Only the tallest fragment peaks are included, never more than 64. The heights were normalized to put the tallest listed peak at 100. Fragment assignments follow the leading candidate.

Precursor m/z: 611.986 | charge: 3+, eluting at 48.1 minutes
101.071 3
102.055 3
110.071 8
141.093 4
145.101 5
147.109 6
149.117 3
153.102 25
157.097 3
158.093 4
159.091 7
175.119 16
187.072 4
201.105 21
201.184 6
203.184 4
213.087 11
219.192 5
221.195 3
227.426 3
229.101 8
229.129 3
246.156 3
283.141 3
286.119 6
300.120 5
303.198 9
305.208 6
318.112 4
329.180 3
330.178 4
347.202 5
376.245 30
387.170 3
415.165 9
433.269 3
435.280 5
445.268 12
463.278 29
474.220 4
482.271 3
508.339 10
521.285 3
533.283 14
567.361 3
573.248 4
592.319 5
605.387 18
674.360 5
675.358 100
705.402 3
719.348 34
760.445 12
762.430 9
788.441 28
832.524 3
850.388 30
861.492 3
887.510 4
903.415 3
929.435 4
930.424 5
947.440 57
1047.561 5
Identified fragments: 175.119 is y1 +R, 246.156 is y2 +A, 347.202 is y3 +T, 533.283 is y4 +W, 719.348 is y6 +GE, 850.388 is y7 +M, 947.440 is y8 +P, 474.220 is y8++, 376.245 is b1 +(itraq8)-A, 463.278 is b2 +S, 675.358 is b4 +PD, 788.441 is b5 +L, 887.510 is b6 +V, 158.093 is y1-NH3, 229.129 is y2-NH3, 330.178 is y3-NH3, 929.435 is y8-H2O, 930.424 is y8-NH3, 445.268 is b2-H2O, 435.280 is a2, 760.445 is a5, 187.072 is GE internal, 201.105 is PM-CO internal, 213.087 is PD internal, 229.101 is PM internal, 286.119 is PMG internal, 300.120 is SPD internal, 318.112 is MGE internal, 415.165 is PMGE internal, 102.055 is immonium E, 159.091 is immonium W, 305.208 is intact tag
Call: (itraq8)-ASPDLVPMGEWTAR
Reliability: very strong, 99%
Modified residues: an iTRAQ 8-plex tag on the N-terminus; Explained intensity: 73%; Cleavages seen: 11 of 13; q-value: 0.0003; Neutral mass: 1832.936 Da; Order not shown by the fragments: P3-D4, G9-E10

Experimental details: organism=Capra hircus. Sample details: strain: Anhui white goat; material: ovary; itraq mix: prepubertal and pubertal ovaries. Digestion: trypsin. Which instrument? Q Exactive HF.